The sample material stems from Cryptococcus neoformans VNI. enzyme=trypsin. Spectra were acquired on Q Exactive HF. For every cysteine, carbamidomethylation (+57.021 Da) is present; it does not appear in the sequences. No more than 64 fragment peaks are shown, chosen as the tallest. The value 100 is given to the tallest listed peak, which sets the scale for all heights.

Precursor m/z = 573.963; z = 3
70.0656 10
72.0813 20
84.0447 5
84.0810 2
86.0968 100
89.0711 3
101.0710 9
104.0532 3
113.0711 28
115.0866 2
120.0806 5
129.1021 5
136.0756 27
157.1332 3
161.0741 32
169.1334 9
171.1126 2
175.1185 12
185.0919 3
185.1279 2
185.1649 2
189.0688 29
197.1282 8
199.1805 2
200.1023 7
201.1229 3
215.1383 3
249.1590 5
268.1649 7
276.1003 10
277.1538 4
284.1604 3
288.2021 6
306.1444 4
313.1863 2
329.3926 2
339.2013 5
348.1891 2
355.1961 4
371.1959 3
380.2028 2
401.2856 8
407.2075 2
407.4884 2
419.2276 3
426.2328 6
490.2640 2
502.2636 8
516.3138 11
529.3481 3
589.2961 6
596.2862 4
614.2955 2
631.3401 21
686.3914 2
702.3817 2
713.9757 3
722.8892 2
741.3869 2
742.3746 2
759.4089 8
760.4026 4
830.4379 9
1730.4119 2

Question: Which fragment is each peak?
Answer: 86.10 imm(L/I); 161.07 a2; 189.07 b2; 136.08 imm(Y); 631.34 y5; 72.08 imm(V); 175.12 y1; 516.31 y4; 276.10 b3; 70.07 imm(P); 101.07 imm(Q); 830.44 y7; 169.13 int PV-CO; 502.26 int PVAAY; 401.29 y3; 197.13 int PV; 200.10 int AQ; 268.16 int PVA; 288.20 y2; 249.16 int YL-CO; 84.04 imm(Q-NH3); 339.20 int PVAA; 355.20 int SPVA; 596.29 b7-H2O; 277.15 int YL; 306.14 int AAY; 185.09 int SP; 104.05 imm(M); 371.20 y6-H2O^2; 284.16 int SPV; 157.13 int LA-CO; 419.23 int AAYL; 614.30 b7; 722.89 y13^2; 348.19 int AYL; 742.37 y6-NH3; 171.11 int VA; 741.39 y6-H2O; 313.19 int LAQ; 380.20 y6^2; 185.13 int LA; 407.21 y7-NH3^2

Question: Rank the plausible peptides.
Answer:
- GMSPVAAYLAQDDIIR, 99%